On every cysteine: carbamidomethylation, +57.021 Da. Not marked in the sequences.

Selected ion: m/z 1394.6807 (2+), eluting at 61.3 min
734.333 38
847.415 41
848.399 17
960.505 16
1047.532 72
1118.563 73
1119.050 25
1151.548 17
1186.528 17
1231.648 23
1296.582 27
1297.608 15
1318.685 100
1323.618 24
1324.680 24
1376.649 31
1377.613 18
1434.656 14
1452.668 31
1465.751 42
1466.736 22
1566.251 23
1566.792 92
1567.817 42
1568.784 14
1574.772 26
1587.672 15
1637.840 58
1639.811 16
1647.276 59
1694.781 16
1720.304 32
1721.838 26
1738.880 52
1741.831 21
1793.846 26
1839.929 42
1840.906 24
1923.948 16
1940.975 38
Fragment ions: {"734.333": "y7", "847.415": "y8 +L", "960.505": "y9 +L", "1047.532": "y10 +S", "1118.563": "y11 +A", "1231.648": "y12 +L", "1318.685": "y13 +S", "1465.751": "y14 +F", "1566.792": "y15 +T", "1637.840": "y16 +A", "1738.880": "y17 +T", "1839.929": "y18 +T", "1940.975": "y19 +T", "1323.618": "b13", "1741.831": "b17", "1721.838": "y17-NH3", "1452.668": "b14-H2O", "1923.948": "b19-H2O"}
Peptide: DYALEANATTTATFSLASLLSEEGANK - very strong, 99%
Calculated mass: 2787.3450 Da
Mass error: +0.6 ppm
Cleavages seen: 13 of 26
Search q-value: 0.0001

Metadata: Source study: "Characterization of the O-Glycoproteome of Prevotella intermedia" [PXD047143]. Derived from Prevotella intermedia ATCC 25611 = DSM 20706. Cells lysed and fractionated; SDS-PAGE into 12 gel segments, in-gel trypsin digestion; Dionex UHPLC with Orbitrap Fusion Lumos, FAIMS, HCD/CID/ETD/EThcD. Conditions of this sample: strain: ATCC 25611. The digesting enzyme was trypsin. The peptides were measured on Orbitrap Fusion Lumos.